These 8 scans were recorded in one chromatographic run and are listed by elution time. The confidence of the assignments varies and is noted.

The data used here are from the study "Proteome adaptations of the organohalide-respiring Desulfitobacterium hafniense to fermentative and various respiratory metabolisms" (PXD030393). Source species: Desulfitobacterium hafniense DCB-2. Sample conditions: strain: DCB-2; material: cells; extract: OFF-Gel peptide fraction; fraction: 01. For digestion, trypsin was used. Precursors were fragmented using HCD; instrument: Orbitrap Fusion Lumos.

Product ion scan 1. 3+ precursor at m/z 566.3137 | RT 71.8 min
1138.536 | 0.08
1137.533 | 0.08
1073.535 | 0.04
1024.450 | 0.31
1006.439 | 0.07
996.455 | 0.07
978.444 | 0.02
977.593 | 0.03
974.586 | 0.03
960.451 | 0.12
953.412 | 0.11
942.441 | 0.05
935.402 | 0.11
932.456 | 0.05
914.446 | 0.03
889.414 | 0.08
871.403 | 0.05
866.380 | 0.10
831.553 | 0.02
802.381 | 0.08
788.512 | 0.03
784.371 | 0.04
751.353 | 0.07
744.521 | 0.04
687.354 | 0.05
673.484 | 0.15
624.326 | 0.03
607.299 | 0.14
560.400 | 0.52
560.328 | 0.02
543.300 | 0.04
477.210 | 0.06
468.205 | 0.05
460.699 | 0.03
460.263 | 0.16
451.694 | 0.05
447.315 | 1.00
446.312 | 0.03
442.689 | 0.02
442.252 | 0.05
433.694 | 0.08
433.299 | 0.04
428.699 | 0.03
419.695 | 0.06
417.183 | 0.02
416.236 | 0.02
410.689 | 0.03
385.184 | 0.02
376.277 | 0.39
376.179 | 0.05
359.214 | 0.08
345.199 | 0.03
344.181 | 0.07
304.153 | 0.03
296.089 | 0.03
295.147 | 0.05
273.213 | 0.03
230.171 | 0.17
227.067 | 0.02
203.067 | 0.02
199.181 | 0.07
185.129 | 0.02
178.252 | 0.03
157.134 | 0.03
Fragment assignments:
157.134: int. AL-CO
185.129: int. AL
203.067: int. DS
230.171: tag ion
359.214: b_1
376.277: y_1
442.252: b_2-H2O
447.315: y_2
460.263: b_2
560.400: y_3
673.484: y_4
744.521: y_5
751.353: b_4
831.553: y_6
866.380: b_5
935.402: b_6-H2O
953.412: b_6
996.455: a_7
1006.439: b_7-H2O
1024.450: b_7
1137.533: b_8
1138.536: b_8 isotope
Hits: {"[+229.1629]-ETM[+31.9898]QDSALIAK[+229.1629]": "good"}

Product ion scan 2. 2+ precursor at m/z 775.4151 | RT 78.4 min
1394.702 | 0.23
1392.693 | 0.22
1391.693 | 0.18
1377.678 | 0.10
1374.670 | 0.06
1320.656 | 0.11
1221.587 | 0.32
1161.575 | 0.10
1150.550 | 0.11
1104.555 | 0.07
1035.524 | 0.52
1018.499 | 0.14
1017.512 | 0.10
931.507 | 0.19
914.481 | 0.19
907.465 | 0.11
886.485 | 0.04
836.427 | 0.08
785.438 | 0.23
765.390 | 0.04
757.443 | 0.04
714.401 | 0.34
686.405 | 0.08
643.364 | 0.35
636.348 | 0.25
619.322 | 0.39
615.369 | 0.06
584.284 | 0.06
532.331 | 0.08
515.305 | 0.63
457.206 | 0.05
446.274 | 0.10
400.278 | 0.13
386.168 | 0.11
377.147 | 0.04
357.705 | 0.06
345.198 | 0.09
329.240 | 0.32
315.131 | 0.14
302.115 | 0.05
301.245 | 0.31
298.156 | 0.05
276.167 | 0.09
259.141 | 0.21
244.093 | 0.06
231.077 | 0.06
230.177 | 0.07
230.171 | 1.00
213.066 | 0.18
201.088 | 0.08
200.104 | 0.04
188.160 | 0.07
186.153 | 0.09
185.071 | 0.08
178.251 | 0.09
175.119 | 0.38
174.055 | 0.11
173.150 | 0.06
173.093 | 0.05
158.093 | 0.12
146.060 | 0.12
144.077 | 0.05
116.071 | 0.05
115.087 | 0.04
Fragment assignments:
158.093: y_1-NH3
173.093: int. AE-CO
175.119: y_1
200.104: int. QA
201.088: int. AE
230.171: tag ion
244.093: int. DQ
259.141: y_2-NH3
276.167: y_2
301.245: a_1
315.131: int. ADQ
329.240: b_1
377.147: int. EW[+3.9949]G
386.168: int. ADQA
400.278: b_2
446.274: y_4
515.305: b_3
615.369: a_4
619.322: y_5-NH3
636.348: y_5
643.364: b_4
686.405: a_5
714.401: b_5
757.443: a_6
765.390: y_6
785.438: b_6
836.427: y_7
886.485: a_7
907.465: y_8
914.481: b_7
1017.512: y_9-H2O
1018.499: y_9-NH3
1035.524: y_9
1104.555: b_8
1150.550: y_10
1161.575: b_9
1221.587: y_11
Hits: {"[+229.1629]-VADQAAEW[+3.9949]GITR": "good"}

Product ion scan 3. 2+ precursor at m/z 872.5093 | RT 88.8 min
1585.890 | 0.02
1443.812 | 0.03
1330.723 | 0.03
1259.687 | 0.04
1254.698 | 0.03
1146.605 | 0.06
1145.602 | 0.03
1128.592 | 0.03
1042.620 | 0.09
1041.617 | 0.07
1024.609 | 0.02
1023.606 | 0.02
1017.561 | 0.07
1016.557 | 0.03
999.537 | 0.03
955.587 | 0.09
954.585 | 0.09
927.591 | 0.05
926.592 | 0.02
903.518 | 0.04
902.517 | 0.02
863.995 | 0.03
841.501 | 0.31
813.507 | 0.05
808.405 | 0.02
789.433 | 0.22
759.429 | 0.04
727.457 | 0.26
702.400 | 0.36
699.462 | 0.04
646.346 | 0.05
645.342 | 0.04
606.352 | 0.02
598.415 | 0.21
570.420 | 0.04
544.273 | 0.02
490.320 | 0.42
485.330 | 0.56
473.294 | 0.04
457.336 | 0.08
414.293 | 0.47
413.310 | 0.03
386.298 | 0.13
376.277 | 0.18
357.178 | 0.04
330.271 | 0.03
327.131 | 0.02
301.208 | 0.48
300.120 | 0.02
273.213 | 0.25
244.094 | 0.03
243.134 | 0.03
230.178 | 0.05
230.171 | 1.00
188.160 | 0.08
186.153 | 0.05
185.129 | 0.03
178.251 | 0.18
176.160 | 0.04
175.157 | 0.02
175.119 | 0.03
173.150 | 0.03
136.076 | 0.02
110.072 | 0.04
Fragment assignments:
185.129: int. LA
230.171: tag ion
243.134: int. LE
244.094: int. EN
273.213: a_1
300.120: int. SPD
301.208: b_1
327.131: int. PDN
357.178: int. LEN
376.277: y_1
386.298: a_2
414.293: b_2
457.336: a_3
473.294: y_2-NH3
485.330: b_3
490.320: y_2
570.420: a_4
598.415: b_4
699.462: a_5
702.400: y_4
727.457: b_5
789.433: y_5
813.507: a_6
841.501: b_6
902.517: y_6
903.518: y_6 isotope
926.592: a_7
927.591: a_7 isotope
954.585: b_7
955.587: b_7 isotope
999.537: y_7-NH3
1016.557: y_7
1017.561: y_7 isotope
1023.606: b_8-H2O
1024.609: b_8-H2O isotope
1041.617: b_8
1042.620: b_8 isotope
1145.602: y_8
1146.605: y_8 isotope
Hits: {"[+229.1629]-ALALENISPDNK[+229.1629] with an M+1 precursor": "firm"}

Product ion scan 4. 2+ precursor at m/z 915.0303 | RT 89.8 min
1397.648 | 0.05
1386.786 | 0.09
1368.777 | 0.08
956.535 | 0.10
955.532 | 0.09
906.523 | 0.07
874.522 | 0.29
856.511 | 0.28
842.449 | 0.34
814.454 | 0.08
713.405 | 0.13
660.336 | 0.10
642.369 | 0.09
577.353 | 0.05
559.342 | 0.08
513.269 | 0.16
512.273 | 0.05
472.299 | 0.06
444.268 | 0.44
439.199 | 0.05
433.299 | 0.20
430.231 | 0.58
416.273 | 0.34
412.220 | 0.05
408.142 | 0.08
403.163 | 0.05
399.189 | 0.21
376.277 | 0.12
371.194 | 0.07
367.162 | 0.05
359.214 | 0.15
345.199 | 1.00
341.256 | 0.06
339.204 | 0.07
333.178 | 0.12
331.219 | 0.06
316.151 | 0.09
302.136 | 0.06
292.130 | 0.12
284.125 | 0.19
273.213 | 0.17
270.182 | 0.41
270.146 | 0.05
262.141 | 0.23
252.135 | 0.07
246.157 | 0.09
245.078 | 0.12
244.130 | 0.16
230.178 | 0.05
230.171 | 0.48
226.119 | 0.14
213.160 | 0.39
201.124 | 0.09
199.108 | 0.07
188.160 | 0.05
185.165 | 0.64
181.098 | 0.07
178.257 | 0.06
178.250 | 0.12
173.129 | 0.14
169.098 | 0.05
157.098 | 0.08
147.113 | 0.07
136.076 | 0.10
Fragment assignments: no ion series assigned
Hits: unassigned

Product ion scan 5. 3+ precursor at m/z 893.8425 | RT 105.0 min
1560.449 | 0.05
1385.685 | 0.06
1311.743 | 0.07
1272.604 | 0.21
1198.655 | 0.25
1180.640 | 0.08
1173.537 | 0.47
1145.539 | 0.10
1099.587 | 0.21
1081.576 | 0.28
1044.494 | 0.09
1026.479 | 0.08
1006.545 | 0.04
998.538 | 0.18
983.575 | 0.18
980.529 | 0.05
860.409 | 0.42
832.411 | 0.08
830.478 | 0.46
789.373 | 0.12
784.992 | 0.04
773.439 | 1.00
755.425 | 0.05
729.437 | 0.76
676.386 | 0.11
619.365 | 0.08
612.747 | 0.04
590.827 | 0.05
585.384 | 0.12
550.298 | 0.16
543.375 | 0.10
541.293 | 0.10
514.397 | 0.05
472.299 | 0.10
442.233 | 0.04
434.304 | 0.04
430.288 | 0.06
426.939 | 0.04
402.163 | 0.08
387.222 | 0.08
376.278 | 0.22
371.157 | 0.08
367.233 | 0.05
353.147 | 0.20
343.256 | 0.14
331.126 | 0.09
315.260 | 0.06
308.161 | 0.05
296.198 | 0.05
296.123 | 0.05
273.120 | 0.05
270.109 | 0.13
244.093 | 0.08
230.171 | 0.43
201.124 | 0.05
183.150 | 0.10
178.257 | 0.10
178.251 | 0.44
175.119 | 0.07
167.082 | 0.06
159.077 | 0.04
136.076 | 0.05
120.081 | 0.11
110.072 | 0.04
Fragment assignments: no ion series assigned
Hits: none found

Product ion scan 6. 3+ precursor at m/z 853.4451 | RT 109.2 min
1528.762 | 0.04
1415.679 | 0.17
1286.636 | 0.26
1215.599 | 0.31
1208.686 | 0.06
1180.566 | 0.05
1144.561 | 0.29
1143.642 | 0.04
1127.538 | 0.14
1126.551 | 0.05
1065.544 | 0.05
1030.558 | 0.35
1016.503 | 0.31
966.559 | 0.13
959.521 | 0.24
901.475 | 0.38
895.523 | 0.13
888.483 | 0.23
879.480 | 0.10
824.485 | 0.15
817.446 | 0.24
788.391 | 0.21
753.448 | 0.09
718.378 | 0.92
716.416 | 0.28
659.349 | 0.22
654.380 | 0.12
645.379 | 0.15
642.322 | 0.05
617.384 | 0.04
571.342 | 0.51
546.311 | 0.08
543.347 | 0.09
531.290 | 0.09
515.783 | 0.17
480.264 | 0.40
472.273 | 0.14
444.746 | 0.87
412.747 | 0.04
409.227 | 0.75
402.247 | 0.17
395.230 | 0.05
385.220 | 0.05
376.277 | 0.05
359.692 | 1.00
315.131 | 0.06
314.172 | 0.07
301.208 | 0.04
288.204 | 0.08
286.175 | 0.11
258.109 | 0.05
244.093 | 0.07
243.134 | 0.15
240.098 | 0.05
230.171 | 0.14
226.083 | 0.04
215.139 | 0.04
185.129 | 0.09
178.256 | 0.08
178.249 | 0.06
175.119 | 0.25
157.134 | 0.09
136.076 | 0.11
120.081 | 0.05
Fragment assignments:
157.134: int. AL-CO
175.119: y_1
185.129: int. AL
215.139: int. LE-CO
230.171: tag ion
240.098: int. EQ-H2O
243.134: int. LE
244.093: int. QD
258.109: int. EQ
288.204: y_2
301.208: b_1
314.172: int. ALE
315.131: int. AQD
385.220: y_3-NH3
402.247: y_3
472.273: b_3
531.290: y_4
543.347: a_4
571.342: b_4
642.322: y_5-NH3
654.380: b_5-CH4SO
659.349: y_5
718.378: b_5
753.448: b_6-CH4SO
788.391: y_6
817.446: b_6
824.485: b_7-CH4SO
888.483: b_7
895.523: b_8-CH4SO
901.475: y_7
959.521: b_8
966.559: b_9-CH4SO
1016.503: y_8
1030.558: b_9
1126.551: y_9-H2O
1127.538: y_9-NH3
1143.642: b_10
1144.561: y_9
1208.686: b_11-CH4SO
1215.599: y_10
1286.636: y_11
1415.679: y_12
1528.762: y_13
Hits: {"[+229.1629]-ANGVM[+15.9949]VAAALEAAQDLEQENIR": "firm"}

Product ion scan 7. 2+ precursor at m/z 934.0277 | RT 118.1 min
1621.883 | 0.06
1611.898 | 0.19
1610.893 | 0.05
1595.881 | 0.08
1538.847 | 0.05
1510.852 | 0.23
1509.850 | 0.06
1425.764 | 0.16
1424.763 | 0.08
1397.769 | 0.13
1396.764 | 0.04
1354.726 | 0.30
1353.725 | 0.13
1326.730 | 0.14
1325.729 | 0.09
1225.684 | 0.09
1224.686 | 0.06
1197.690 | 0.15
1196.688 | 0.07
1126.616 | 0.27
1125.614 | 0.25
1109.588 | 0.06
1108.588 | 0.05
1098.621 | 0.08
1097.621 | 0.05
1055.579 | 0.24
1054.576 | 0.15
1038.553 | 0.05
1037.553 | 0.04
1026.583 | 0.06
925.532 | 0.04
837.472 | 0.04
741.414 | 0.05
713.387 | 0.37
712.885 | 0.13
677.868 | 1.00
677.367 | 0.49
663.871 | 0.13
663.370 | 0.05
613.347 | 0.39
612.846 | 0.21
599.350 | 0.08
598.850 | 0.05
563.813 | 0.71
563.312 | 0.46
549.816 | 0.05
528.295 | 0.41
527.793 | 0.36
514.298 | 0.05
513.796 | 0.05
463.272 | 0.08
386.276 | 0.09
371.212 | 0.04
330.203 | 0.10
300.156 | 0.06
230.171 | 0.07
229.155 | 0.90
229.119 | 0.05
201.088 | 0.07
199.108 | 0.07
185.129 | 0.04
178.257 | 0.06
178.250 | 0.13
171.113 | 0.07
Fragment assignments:
229.155: y_2
230.171: tag ion
300.156: int. EAV
330.203: y_3
386.276: b_1
527.793: b_7^2
528.295: b_7^2 isotope
563.312: b_8^2
612.846: b_9^2
677.367: b_10^2
712.885: b_11^2
741.414: b_4
837.472: b_5-NH3
925.532: b_6
1026.583: a_7
1037.553: b_7-NH3
1038.553: b_7-NH3 isotope
1054.576: b_7
1097.621: a_8
1108.588: b_8-NH3
1109.588: b_8-NH3 isotope
1125.614: b_8
1126.616: b_8 isotope
1196.688: a_9
1224.686: b_9
1225.684: b_9 isotope
1325.729: a_10
1326.730: a_10 isotope
1353.725: b_10
1396.764: a_11
1424.763: b_11
1621.883: b_13-NH3
Hits: {"[+229.1629]-RPEELAEAVEALTPL": "firm"}

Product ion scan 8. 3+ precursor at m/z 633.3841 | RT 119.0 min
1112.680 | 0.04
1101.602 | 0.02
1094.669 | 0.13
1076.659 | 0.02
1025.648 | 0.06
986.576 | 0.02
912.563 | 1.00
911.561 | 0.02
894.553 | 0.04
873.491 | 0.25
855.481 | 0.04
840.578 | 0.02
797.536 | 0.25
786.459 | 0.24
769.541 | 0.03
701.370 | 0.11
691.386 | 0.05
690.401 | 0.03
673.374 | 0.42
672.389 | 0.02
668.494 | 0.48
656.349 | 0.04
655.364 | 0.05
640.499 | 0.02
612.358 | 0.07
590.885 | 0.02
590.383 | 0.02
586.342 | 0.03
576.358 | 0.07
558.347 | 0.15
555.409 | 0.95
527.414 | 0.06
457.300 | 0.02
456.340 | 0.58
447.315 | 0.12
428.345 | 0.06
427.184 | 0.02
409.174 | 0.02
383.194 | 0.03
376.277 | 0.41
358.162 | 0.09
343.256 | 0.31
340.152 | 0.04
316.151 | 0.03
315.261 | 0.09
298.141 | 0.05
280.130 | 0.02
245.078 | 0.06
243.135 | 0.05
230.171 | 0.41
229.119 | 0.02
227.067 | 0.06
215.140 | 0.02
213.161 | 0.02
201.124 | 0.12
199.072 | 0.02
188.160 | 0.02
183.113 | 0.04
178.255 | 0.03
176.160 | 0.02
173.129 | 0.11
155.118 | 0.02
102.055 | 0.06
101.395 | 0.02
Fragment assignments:
102.055: Imm-E
173.129: int. LS-CO
183.113: int. LS-H2O
199.072: int. N[-17.0265]E-CO
201.124: int. LS
213.161: int. IV
215.140: int. LE-CO
227.067: int. N[-17.0265]E
229.119: int. DL
230.171: tag ion
243.135: int. LE
245.078: int. ED
280.130: int. SLN[-17.0265]-H2O
298.141: int. SLN[-17.0265]
315.261: a_1
316.151: int. DLS
340.152: int. LN[-17.0265]E
343.256: b_1
358.162: int. LED
376.277: y_1
427.184: int. SLN[-17.0265]E
428.345: a_2
447.315: y_2
456.340: b_2
527.414: a_3
555.409: b_3
558.347: y_3-H2O
576.358: y_3
640.499: a_4
655.364: y_4-H2O
656.349: y_4-NH3
668.494: b_4
673.374: y_4
769.541: a_5
786.459: y_5
797.536: b_5
855.481: y_6-H2O
873.491: y_6
894.553: b_6-H2O
912.563: b_6
986.576: y_7
1025.648: b_7
1094.669: b_8-H2O
1101.602: y_8
1112.680: b_8
Hits: {"[+229.1629]-LIVLEDLSLN[-17.0265]EAK[+229.1629]": "fair"}